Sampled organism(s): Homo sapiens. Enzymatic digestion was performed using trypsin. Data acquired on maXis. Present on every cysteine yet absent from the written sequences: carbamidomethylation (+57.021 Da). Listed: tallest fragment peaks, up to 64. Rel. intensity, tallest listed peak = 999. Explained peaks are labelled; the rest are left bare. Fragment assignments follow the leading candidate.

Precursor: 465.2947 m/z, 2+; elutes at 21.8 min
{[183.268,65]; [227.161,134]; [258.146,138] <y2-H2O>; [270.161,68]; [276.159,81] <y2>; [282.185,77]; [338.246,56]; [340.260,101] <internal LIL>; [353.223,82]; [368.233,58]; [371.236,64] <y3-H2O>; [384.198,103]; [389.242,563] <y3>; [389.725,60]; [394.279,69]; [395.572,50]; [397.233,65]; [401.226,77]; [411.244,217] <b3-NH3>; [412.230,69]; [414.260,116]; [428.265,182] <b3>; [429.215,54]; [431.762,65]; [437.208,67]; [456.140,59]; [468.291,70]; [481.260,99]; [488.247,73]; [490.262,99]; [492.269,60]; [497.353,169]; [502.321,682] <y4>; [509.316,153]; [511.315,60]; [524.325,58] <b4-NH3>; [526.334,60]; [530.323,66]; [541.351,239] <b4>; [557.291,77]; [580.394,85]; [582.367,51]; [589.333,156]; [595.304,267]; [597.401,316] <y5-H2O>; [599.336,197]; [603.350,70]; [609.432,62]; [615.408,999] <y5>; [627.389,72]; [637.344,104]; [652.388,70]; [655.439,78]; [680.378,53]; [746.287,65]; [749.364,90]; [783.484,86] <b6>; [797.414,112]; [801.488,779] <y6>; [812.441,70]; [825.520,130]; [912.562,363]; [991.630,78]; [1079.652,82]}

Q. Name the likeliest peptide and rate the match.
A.
#1 KWLILEK (very strong)

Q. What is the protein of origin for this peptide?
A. Complement C3 (C3, P01024), residues 1105 to 1111; the same sequence is also encoded elsewhere (other genes: 1).

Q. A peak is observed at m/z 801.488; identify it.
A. m/z 801.488, ion y6, the last 6 residues (WLILEK), charge 1+.

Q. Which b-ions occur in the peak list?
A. b3, b4 and b6.